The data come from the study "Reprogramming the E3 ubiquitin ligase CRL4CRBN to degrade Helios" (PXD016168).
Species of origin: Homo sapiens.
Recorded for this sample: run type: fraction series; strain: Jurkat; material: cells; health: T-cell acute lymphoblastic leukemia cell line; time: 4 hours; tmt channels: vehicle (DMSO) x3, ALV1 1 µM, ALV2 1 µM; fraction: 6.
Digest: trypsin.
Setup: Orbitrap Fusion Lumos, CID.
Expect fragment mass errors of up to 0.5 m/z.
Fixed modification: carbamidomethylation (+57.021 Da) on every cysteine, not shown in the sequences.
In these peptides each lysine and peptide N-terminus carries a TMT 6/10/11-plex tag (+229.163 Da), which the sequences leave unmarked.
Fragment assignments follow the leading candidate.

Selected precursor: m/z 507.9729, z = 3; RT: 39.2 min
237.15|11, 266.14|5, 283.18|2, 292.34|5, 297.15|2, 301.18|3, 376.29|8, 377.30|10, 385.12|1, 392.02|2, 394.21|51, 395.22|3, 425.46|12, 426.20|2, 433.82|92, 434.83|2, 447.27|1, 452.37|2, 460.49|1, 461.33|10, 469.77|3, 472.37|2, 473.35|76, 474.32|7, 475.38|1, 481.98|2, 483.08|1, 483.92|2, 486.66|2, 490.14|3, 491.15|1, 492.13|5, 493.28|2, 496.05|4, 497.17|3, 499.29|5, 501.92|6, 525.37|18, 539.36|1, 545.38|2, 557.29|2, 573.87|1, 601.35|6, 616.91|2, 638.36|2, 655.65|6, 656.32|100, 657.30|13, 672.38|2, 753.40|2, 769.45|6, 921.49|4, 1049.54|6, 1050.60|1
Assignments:
* 376.29 = y1 +K
* 473.35 = y2 +P
* 237.15 = y2^2+
* 601.35 = y3 +Q
* 301.18 = y3^2+
* 769.45 = y5 +PA
* 433.82 = y6^2+ +P
* 557.29 = b3 +TPE
* 656.32 = b4 +V
* 753.40 = b5 +P
* 377.30 = b5^2+
* 921.49 = b7 +PA
* 461.33 = b7^2+
* 1049.54 = b8 +Q
* 525.37 = b8^2+
* 638.36 = b4-18
* 452.37 = b7-18^2+
* 425.46 = y6-17^2+ or b6^2+
* 474.32 = y2 M+1
* 657.30 = b4 M+1
* 1050.60 = b8 M+1
Best hit: TPEVPPAQPK (99%)
Modified residues: only the fixed ones
Formula: C64[13C]8H118N14[15N]2O19
Monoisotopic mass: 1520.8968 Da
Matched intensity: 75%
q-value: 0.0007
Taxon: Homo sapiens
Residues the ladder does not order: T1-E3, P6-A7